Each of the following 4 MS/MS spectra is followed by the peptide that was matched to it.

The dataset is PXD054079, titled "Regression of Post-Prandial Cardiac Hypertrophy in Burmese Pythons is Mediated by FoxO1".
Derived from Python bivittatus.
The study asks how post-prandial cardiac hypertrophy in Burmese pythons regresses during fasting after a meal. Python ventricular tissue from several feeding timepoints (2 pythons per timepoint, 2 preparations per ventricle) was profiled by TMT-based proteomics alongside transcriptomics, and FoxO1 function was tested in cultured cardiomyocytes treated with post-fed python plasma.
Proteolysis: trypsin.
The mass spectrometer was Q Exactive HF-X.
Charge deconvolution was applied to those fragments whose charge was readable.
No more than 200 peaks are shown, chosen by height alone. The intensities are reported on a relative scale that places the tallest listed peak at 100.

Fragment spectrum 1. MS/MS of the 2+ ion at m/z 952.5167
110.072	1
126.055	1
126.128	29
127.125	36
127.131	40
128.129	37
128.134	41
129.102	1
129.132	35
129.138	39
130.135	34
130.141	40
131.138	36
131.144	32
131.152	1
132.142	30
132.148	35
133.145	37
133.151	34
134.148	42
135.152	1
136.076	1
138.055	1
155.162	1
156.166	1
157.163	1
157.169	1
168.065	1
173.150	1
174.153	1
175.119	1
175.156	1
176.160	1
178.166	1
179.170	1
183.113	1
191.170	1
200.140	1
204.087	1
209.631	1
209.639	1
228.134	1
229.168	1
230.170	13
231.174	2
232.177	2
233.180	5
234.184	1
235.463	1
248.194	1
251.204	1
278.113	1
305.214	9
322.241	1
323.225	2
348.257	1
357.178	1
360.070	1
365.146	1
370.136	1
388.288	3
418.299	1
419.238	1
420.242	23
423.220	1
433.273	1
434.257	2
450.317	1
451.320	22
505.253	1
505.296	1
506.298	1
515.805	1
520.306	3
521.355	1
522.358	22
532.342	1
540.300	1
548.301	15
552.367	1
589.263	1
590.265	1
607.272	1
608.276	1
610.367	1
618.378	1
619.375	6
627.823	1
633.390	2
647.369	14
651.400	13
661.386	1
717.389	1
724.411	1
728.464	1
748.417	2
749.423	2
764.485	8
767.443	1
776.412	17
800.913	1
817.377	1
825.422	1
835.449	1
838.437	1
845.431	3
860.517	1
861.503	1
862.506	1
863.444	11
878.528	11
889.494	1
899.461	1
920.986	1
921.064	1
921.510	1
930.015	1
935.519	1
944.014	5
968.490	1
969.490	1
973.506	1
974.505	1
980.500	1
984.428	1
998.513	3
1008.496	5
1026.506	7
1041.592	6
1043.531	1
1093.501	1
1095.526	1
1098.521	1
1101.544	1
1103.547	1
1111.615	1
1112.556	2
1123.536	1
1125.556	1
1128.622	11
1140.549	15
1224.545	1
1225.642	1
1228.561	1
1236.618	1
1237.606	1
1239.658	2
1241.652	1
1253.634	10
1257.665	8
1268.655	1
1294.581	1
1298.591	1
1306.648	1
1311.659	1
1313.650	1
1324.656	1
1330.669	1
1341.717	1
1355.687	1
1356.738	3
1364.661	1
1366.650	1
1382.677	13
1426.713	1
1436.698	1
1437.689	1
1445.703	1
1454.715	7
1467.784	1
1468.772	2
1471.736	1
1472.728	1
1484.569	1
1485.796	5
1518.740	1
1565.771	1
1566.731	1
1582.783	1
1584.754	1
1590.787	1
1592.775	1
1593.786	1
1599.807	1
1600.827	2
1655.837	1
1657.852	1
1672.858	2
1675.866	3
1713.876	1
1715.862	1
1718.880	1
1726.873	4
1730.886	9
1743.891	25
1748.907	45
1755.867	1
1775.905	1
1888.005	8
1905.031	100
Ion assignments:
| m/z | ion |
|---|---|
| 126.128 | reporter |
| 127.125 | reporter |
| 127.131 | reporter |
| 128.129 | reporter |
| 128.134 | reporter |
| 129.132 | reporter |
| 129.138 | reporter |
| 130.135 | reporter |
| 130.141 | reporter |
| 131.138 | reporter |
| 131.144 | reporter |
| 132.142 | reporter |
| 132.148 | reporter |
| 133.145 | reporter |
| 133.151 | reporter |
| 134.148 | reporter |
| 135.152 | reporter |
| 136.076 | Y immonium |
| 200.140 | internal QV-CO |
| 228.134 | internal QV |
| 278.113 | internal YN |
| 305.214 | intact tag |
| 357.178 | internal QVE |
| 365.146 | internal SYN |
| 420.242 | b1 |
| 451.320 | y1 |
| 520.306 | a2 |
| 522.358 | y2 |
| 548.301 | b2 |
| 619.375 | a3 |
| 633.390 | y3-H2O |
| 647.369 | b3 |
| 651.400 | y3 |
| 748.417 | a4 |
| 764.485 | y4 |
| 776.412 | b4 |
| 835.449 | a5 |
| 845.431 | b5-H2O |
| 860.517 | y5-H2O |
| 861.503 | y5-NH3 |
| 863.444 | b5 |
| 878.528 | y5 |
| 998.513 | a6 |
| 1008.496 | b6-H2O |
| 1026.506 | b6 |
| 1041.592 | y6 |
| 1112.556 | a7 |
| 1128.622 | y7 |
| 1140.549 | b7 |
| 1225.642 | a8 |
| 1236.618 | b8-NH3 |
| 1239.658 | y8-H2O |
| 1253.634 | b8 |
| 1257.665 | y8 |
| 1356.738 | y9 |
| 1364.661 | b9-H2O |
| 1382.677 | b9 |
| 1436.698 | b10-NH3 |
| 1437.689 | b10-NH3 isotope |
Likeliest peptide: [TMTpro]-DQVESYNLEAK[TMTpro]
P(correct): 0.99
Matched intensity: 74%
Organism: Python bivittatus

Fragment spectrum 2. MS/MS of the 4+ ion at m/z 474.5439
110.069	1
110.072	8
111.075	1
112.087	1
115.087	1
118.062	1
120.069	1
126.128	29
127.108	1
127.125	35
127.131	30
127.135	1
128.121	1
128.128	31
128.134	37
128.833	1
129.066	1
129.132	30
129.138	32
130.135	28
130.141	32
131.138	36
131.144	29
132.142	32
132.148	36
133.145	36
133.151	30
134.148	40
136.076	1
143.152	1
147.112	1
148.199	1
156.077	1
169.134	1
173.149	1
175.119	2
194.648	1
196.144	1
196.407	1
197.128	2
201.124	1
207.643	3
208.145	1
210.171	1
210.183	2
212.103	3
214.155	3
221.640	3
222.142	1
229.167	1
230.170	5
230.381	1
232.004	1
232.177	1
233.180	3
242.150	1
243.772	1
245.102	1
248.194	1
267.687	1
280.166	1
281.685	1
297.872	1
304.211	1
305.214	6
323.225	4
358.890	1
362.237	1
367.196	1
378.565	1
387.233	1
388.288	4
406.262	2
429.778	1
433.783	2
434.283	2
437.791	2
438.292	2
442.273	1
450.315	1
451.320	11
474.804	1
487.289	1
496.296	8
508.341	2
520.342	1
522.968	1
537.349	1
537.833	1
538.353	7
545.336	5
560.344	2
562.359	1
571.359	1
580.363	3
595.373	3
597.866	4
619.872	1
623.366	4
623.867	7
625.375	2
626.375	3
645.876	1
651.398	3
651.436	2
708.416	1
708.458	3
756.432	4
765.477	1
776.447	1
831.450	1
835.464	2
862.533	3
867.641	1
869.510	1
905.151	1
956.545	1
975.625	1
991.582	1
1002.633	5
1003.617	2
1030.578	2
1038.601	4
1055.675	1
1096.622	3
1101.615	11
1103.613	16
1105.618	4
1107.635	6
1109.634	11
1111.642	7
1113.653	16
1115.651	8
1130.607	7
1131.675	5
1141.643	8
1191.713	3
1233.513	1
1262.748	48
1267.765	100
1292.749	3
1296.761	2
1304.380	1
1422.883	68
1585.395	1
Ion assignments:
| m/z | ion |
|---|---|
| 110.072 | H immonium |
| 111.075 | H immonium isotope |
| 126.128 | reporter |
| 127.125 | reporter |
| 127.131 | reporter |
| 127.135 | reporter |
| 128.128 | reporter |
| 128.134 | reporter |
| 129.132 | reporter |
| 129.138 | reporter |
| 130.135 | reporter |
| 130.141 | reporter |
| 131.138 | reporter |
| 131.144 | reporter |
| 132.142 | reporter |
| 132.148 | reporter |
| 133.145 | reporter |
| 133.151 | reporter |
| 134.148 | reporter |
| 221.640 | b1++ |
| 222.142 | b1++ isotope |
| 305.214 | intact tag |
| 437.791 | b2++ |
| 438.292 | b2++ isotope |
| 442.273 | b1 |
| 451.320 | y1 |
| 580.363 | y2 |
| 651.398 | y3 |
| 1002.633 | b3 |
| 1131.675 | b4 |
Likeliest peptide: [TMTpro]-HK[TMTpro]QELAEK[TMTpro]
P(correct): 0.90
Matched intensity: 55%
Organism: Python bivittatus

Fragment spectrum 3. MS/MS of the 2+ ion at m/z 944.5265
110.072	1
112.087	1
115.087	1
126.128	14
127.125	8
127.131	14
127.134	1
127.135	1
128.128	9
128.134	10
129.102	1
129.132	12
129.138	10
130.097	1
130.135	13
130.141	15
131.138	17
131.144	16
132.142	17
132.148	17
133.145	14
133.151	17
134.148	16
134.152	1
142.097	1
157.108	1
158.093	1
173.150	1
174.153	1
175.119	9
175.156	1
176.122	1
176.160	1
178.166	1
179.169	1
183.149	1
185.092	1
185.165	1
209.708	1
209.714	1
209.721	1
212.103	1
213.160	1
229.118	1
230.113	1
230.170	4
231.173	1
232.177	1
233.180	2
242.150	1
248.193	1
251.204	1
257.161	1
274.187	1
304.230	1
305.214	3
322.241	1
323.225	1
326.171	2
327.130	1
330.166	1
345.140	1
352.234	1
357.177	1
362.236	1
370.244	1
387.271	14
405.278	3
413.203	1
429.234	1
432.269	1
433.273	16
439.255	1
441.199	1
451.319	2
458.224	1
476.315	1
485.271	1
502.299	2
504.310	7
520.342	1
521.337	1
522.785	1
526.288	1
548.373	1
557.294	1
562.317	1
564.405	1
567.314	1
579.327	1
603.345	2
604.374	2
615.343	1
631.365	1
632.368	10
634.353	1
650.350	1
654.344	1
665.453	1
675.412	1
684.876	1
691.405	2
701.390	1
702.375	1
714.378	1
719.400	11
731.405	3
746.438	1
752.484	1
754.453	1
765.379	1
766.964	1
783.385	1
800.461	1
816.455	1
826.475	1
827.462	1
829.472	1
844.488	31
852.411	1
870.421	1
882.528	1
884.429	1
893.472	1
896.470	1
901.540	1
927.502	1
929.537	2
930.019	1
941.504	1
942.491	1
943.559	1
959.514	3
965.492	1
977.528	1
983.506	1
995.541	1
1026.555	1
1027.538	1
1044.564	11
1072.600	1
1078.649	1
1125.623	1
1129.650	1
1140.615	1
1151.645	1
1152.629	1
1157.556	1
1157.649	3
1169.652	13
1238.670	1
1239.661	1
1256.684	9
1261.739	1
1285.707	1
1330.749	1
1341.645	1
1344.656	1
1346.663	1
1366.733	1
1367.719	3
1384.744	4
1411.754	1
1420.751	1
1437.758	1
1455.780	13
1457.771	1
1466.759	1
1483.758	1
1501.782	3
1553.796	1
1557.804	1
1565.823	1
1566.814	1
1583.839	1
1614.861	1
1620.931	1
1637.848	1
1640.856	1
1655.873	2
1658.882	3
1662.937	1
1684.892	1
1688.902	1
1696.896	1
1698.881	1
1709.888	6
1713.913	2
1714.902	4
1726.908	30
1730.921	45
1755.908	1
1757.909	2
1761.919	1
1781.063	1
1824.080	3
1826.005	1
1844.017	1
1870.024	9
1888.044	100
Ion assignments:
| m/z | ion |
|---|---|
| 112.087 | R-NH3 immonium |
| 126.128 | reporter |
| 127.125 | reporter |
| 127.131 | reporter |
| 127.134 | reporter |
| 127.135 | reporter |
| 128.128 | reporter |
| 128.134 | reporter |
| 129.132 | reporter |
| 129.138 | reporter |
| 130.135 | reporter |
| 130.141 | reporter |
| 131.138 | reporter |
| 131.144 | reporter |
| 132.142 | reporter |
| 132.148 | reporter |
| 133.145 | reporter |
| 133.151 | reporter |
| 134.148 | reporter |
| 134.152 | reporter |
| 157.108 | y1-H2O |
| 158.093 | y1-NH3 |
| 175.119 | y1 |
| 176.122 | y1 isotope |
| 185.092 | internal SP |
| 185.165 | internal LV-CO |
| 212.103 | internal QT-H2O |
| 213.160 | internal LV |
| 229.118 | internal LD |
| 230.113 | internal QT |
| 242.150 | internal IQ |
| 257.161 | y2-NH3 |
| 274.187 | y2 |
| 305.214 | intact tag |
| 326.171 | internal PLD |
| 327.130 | internal QTD-H2O |
| 330.166 | internal TDL |
| 345.140 | internal QTD |
| 357.177 | internal DIQ |
| 370.244 | y3-NH3 |
| 387.271 | y3 |
| 405.278 | a1 |
| 413.203 | internal SPLD |
| 429.234 | internal TDLV |
| 433.273 | b1 |
| 439.255 | internal PLDI |
| 458.224 | internal DIQT |
| 476.315 | a2 |
| 485.271 | y4-NH3 |
| 502.299 | y4 |
| 504.310 | b2 |
| 567.314 | internal PLDIQ |
| 603.345 | y5 |
| 604.374 | a3 |
| 615.343 | b3-NH3 |
| 632.368 | b3 |
| 691.405 | a4 |
| 701.390 | b4-H2O |
| 702.375 | b4-NH3 |
| 714.378 | y6-NH3 |
| 719.400 | b4 |
| 731.405 | y6 |
| 816.455 | b5 |
| 826.475 | y7-H2O |
| 827.462 | y7-NH3 |
| 844.488 | y7 |
| 901.540 | a6 |
| 929.537 | b6 |
| 941.504 | y8-H2O |
| 942.491 | y8-NH3 |
| 959.514 | y8 |
| 1026.555 | b7-H2O |
| 1027.538 | b7-NH3 |
| 1044.564 | b7 |
| 1072.600 | y9 |
| 1129.650 | a8 |
| 1140.615 | b8-NH3 |
| 1151.645 | y10-H2O |
| 1152.629 | y10-NH3 |
| 1157.649 | b8 |
| 1169.652 | y10 |
| 1238.670 | y11-H2O |
| 1256.684 | y11 |
| 1285.707 | b9 |
| 1366.733 | y12-H2O |
| 1367.719 | y12-NH3 |
| 1384.744 | y12 |
| 1437.758 | y13-H2O |
| 1455.780 | y13 |
| 1483.758 | b11-H2O |
| 1501.782 | b11 |
| 1614.861 | b12 |
| 1696.896 | b13-NH3 |
| 1888.044 | precursor |
Likeliest peptide: [TMTpro]-QAQSPLDIQTDLVR
P(correct): 0.99
Matched intensity: 78%
Organism: Python bivittatus

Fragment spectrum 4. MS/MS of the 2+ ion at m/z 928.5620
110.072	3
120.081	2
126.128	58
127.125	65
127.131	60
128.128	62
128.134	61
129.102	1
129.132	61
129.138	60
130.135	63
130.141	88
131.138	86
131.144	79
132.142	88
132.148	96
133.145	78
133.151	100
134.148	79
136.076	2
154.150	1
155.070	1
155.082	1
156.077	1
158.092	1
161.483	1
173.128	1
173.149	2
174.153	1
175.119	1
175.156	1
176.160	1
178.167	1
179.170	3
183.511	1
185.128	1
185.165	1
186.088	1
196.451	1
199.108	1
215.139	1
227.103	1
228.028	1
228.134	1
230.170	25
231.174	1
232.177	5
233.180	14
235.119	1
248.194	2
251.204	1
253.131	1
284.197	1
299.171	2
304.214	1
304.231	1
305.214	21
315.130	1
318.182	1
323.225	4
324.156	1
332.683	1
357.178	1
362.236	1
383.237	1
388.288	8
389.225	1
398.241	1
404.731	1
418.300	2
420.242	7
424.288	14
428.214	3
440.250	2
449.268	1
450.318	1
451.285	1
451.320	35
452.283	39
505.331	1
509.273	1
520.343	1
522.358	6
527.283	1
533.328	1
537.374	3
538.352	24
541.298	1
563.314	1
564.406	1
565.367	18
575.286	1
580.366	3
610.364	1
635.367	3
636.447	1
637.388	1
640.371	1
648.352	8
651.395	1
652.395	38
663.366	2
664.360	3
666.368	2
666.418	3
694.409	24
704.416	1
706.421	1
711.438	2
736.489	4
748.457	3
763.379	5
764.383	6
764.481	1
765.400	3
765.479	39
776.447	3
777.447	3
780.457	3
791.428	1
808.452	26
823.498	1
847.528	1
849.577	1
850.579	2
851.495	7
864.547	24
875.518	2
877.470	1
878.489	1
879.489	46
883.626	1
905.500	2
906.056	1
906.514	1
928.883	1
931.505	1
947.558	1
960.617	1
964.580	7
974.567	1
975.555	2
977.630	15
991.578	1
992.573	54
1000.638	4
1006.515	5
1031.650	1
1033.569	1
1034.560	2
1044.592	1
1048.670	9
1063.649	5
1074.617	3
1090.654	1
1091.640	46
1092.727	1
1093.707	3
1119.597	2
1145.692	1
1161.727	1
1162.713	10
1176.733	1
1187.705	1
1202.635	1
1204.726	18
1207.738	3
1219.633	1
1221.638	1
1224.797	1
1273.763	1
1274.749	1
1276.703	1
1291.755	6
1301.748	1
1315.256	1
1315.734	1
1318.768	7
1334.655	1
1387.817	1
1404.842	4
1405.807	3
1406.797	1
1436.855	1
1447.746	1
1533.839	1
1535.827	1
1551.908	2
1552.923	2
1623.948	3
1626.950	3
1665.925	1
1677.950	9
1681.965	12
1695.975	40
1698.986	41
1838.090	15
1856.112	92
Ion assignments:
| m/z | ion |
|---|---|
| 120.081 | F immonium |
| 126.128 | reporter |
| 127.125 | reporter |
| 127.131 | reporter |
| 128.128 | reporter |
| 128.134 | reporter |
| 129.132 | reporter |
| 129.138 | reporter |
| 130.135 | reporter |
| 130.141 | reporter |
| 131.138 | reporter |
| 131.144 | reporter |
| 132.142 | reporter |
| 132.148 | reporter |
| 133.145 | reporter |
| 133.151 | reporter |
| 134.148 | reporter |
| 158.092 | internal NA-CO |
| 185.128 | internal AL |
| 186.088 | internal NA |
| 228.134 | internal IN |
| 284.197 | internal ALV |
| 299.171 | internal NAL |
| 305.214 | intact tag |
| 315.130 | internal ENA |
| 357.178 | internal LEN |
| 398.241 | internal NALV |
| 424.288 | a1 |
| 428.214 | internal LENA |
| 451.320 | y1 |
| 452.283 | b1 |
| 520.343 | y2-H2O |
| 537.374 | a2 |
| 538.352 | y2 |
| 565.367 | b2 |
| 635.367 | y3-NH3 |
| 652.395 | y3 |
| 666.418 | a3 |
| 694.409 | b3 |
| 748.457 | y4-NH3 |
| 765.479 | y4 |
| 780.457 | a4 |
| 791.428 | b4-NH3 |
| 808.452 | b4 |
| 847.528 | y5-NH3 |
| 851.495 | a5 |
| 864.547 | y5 |
| 879.489 | b5 |
| 964.580 | a6 |
| 974.567 | b6-H2O |
| 975.555 | b6-NH3 |
| 977.630 | y6 |
| 992.573 | b6 |
| 1031.650 | y7-NH3 |
| 1048.670 | y7 |
| 1063.649 | a7 |
| 1074.617 | b7-NH3 |
| 1091.640 | b7 |
| 1145.692 | y8-NH3 |
| 1162.713 | y8 |
| 1176.733 | a8 |
| 1187.705 | b8-NH3 |
| 1204.726 | b8 |
| 1291.755 | y9 |
| 1301.748 | b9-NH3 |
| 1318.768 | b9 |
| 1404.842 | y10 |
| 1405.807 | b10 |
| 1856.112 | precursor |
Likeliest peptide: [TMTpro]-FLENALVINSK[TMTpro]
P(correct): 0.99
Matched intensity: 84%
Organism: Python bivittatus